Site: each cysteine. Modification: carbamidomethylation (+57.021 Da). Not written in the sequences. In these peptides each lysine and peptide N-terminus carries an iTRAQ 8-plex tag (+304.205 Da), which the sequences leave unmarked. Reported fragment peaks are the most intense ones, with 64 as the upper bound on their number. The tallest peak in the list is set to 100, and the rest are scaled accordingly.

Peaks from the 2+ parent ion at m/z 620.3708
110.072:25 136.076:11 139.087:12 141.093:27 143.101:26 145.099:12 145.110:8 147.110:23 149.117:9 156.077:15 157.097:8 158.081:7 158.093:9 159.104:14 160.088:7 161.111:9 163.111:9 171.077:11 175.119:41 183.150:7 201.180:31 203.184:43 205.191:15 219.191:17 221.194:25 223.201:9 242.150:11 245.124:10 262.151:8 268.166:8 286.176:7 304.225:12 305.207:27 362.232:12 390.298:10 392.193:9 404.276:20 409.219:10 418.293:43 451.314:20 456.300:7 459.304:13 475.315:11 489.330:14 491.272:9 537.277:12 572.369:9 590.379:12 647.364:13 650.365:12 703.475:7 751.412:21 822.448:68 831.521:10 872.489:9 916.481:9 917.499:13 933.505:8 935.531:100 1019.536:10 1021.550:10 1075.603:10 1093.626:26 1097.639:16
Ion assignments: {"y(1) +R": 175.12, "y(2) +S": 262.15, "y(3) +F": 409.22, "y(4) +Q": 537.28, "y(5) +L": 650.37, "y(6) +T": 751.41, "y(7) +A": 822.45, "b(1) +I": 418.29, "b(2) +A": 489.33, "b(3) +T": 590.38, "b(4) +L": 703.48, "b(5) +Q": 831.52, "y(1)-NH3": 158.09, "y(2)-NH3": 245.12, "y(3)-NH3": 392.19, "b(3)-H2O": 572.37, "a(1)": 390.30, "ATL-H2O internal": 268.17, "ATL internal": 286.18}
Shortlist:
- IATLQFSR (99%)
Modifications: only the fixed ones
Formula: C49[13C]7H94N15[15N]O15
Calculated mass: 1238.7290 Da
Precursor mass error: -1.6 ppm
Matched intensity: 30%
Cleavages seen: 7 of 7
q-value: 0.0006
Neutral mass: 1238.727 Da
Peptide ends: one end was not made by the enzyme
Residues whose order the peaks leave open: none

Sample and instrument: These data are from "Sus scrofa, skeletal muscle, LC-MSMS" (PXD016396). The origin of the sample is Sus scrofa domesticus. Weaned piglets were fed a control diet (1.31% lysine), a lysine-deficient diet (0.83%), or a lysine-deficient diet followed by rescue with the control level, to test whether satellite cells and the mTORC1 pathway mediate lysine-driven muscle growth. Longissimus dorsi muscle from day 28 was analysed by 8-plex iTRAQ proteomics, with the three diet groups multiplexed in each run. Protease used: trypsin. The instrument was Orbitrap Fusion, and the fragmentation method was HCD.